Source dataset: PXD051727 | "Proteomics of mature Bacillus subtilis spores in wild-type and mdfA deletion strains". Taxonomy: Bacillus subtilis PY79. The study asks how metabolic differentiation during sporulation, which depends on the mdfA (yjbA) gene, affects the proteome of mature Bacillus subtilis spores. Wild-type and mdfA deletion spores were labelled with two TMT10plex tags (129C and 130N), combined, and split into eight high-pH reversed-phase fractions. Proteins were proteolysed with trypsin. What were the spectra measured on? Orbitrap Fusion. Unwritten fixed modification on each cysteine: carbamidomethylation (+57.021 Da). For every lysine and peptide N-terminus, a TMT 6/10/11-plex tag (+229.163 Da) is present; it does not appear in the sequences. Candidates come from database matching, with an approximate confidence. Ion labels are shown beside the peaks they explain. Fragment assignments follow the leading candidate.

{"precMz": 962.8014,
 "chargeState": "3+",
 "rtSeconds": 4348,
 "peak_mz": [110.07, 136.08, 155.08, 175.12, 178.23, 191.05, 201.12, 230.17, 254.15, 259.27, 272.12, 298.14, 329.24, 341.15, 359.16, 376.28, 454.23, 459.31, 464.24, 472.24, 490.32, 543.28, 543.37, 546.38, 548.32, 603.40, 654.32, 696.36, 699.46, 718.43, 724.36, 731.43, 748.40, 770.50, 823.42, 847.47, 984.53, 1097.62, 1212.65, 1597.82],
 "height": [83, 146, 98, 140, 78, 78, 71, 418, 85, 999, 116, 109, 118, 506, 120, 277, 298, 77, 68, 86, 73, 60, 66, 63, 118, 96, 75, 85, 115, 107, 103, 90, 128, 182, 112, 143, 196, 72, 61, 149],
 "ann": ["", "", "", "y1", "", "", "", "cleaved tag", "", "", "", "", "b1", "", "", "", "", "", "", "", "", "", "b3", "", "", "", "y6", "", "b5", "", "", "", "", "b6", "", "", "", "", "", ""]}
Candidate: VITVGALDDNNTASSDDDTVASFSSR
Probability correct: 60%
Precursor neutral mass: 2885.382 Da